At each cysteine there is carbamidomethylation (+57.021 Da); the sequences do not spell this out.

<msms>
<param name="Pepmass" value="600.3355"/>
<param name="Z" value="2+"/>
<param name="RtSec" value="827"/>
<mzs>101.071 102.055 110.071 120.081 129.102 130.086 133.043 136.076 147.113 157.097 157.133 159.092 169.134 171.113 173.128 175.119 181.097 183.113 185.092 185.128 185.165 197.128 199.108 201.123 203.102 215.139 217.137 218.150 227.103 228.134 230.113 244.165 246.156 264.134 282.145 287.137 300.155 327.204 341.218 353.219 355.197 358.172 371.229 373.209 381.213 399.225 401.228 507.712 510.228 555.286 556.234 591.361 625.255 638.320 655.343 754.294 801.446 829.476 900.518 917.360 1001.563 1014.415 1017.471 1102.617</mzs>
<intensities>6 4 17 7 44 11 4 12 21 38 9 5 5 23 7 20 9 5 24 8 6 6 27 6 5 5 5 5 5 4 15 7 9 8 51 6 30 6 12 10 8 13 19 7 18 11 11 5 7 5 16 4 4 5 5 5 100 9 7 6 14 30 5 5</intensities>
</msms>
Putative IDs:
1) PTTVPTANTAVK (prob. 0.90)
Molecular formula: C52H90N14O18
Matched intensity: 58%
Bonds covered: 5 of 11
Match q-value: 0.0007
Peak assignments:
m/z 147.113: y1
m/z 801.446: y8
m/z 401.228: y8^2+
m/z 900.518: y9
m/z 1001.563: y10
m/z 1102.617: y11
m/z 199.108: b2
m/z 300.155: b3
m/z 399.225: b4
m/z 129.102: y1-H2O
m/z 130.086: y1-NH3
m/z 181.097: b2-H2O
m/z 282.145: b3-H2O
m/z 381.213: b4-H2O
m/z 171.113: a2
m/z 371.229: a4
m/z 169.134: VP-CO internal
m/z 173.128: TV-CO internal
m/z 183.113: TV-H2O internal
m/z 185.092: TT-H2O internal
m/z 197.128: VP internal
m/z 201.123: TV internal
m/z 203.102: TT internal
m/z 287.137: TAN internal
m/z 358.172: ANTA internal

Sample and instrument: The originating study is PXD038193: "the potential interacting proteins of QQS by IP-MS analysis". Derived from Arabidopsis thaliana. Recorded for this sample: material: anthers; time: flower stage 12-15; genotype: QQS overexpression (35S:QQS-Flag); extract: anti-FLAG immunoprecipitation. Proteins were subjected to digestion with trypsin. Mass spectrometer: LTQ. Fragmentation method: HCD.